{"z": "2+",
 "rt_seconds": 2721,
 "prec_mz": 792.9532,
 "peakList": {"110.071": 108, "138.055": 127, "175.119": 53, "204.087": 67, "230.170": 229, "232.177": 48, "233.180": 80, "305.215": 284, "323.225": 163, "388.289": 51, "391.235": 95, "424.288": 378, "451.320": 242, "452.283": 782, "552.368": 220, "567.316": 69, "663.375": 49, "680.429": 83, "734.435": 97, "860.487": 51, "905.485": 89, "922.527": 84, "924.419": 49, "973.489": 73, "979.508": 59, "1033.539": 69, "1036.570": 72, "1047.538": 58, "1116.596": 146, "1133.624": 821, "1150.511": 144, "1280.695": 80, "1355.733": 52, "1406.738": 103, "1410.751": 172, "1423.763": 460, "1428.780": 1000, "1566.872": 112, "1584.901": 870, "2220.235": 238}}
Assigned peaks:
  451.32 y1
  552.37 y2
  680.43 y3
  922.53 y5
  1036.57 y6
  1133.62 y7
  567.32 y7++
  452.28 b1
  663.38 b3
  905.49 b5
  1033.54 b6
  424.29 a1
  1584.90 precursor
  305.22 whole tag
Sequence: [+304.2071]-FPNQNQTK[+304.2071] (prob. 99%)
Backbone bonds with an ion: 6 of 7; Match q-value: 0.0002; Protein's organism: Rattus norvegicus; Observed mass: 1583.892 Da

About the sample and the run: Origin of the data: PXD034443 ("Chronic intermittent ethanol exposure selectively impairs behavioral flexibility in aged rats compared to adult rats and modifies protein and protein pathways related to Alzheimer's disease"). The origin of the sample is Rattus norvegicus. Experimental condition: material: hippocampus; time: young adult (8 weeks old at start); tmt mix: ethanol gavage and water gavage rats; fraction: 11. The enzyme used for digestion was trypsin. MS instrument: Q Exactive HF.